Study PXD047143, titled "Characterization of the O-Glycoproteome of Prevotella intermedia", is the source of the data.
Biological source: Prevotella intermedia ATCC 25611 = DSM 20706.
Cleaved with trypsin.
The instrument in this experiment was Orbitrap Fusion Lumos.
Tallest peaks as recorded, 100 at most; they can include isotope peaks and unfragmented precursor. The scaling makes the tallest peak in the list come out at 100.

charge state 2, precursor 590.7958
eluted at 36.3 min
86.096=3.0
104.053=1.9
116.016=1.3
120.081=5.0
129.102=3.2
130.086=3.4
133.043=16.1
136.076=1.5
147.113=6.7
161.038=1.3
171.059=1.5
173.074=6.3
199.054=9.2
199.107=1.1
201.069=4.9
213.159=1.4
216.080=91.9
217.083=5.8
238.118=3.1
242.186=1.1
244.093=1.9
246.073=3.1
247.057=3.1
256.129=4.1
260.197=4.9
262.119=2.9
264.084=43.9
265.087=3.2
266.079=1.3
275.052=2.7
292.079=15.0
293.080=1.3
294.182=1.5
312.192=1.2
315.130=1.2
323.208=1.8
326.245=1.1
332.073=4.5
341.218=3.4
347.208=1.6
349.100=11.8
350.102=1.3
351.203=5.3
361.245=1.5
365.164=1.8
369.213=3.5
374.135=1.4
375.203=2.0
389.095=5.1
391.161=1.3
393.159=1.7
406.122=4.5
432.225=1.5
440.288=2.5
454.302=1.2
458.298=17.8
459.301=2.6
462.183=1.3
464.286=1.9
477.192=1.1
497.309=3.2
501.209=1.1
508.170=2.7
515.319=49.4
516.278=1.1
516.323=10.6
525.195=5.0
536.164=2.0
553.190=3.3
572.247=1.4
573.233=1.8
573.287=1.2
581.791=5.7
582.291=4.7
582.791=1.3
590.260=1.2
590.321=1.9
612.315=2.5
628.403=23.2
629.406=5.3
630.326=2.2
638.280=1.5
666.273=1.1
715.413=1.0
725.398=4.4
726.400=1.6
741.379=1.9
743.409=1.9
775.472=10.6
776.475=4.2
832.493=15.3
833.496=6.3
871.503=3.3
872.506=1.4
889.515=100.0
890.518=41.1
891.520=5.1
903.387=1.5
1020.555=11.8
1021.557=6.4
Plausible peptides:
1. C[Carbamidomethyl]MGGFIGPTIK (very high)
Modifications: carbamidomethylation on C1
Calculated mass: 1179.5780 Da
Mass error: -0.8 ppm
Explained intensity: 71%
Backbone bonds with an ion: 10 of 10
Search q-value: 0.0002
Source protein: Uncharacterized protein (CTM62_04450, A0A2D3M3Q3)
Location: 50-60
Species: Prevotella intermedia
Peptide ends: one end was not made by the enzyme
What each peak is:
Imm-L/I 86.096
Imm-M 104.053
Imm-F 120.081
y1-H2O 129.102
y1-NH3 130.086
a1 133.043
y1 147.113
int. PT 199.107
int. GPT-H2O 238.118
y2-H2O 242.186
int. GPT 256.129
y2 260.197
int. GGF 262.119
a2 264.084
a2 isotope 265.087
b2 292.079
b2 isotope 293.080
int. PTI-H2O 294.182
int. PTI 312.192
b3 349.100
b3 isotope 350.102
y3 361.245
int. IGPT 369.213
int. GGFI 375.203
int. MGGF 393.159
b4 406.122
y4-H2O 440.288
y4 458.298
y4 isotope 459.301
y5-H2O 497.309
y5 515.319
y5 isotope 516.323
a5 525.195
b5 553.190
precursor-H2O++ 581.791
precursor-H2O++ isotope 582.291
precursor-H2O++ 2nd isotope 582.791
y6 628.403
y6 isotope 629.406
a6 638.280
b6 666.273
y7 775.472
y7 isotope 776.475
y8 832.493
y8 isotope 833.496
y9-H2O 871.503
y9-H2O isotope 872.506
y9 889.515
y9 isotope 890.518
y9 2nd isotope 891.520
b9-H2O 903.387
y10 1020.555
y10 isotope 1021.557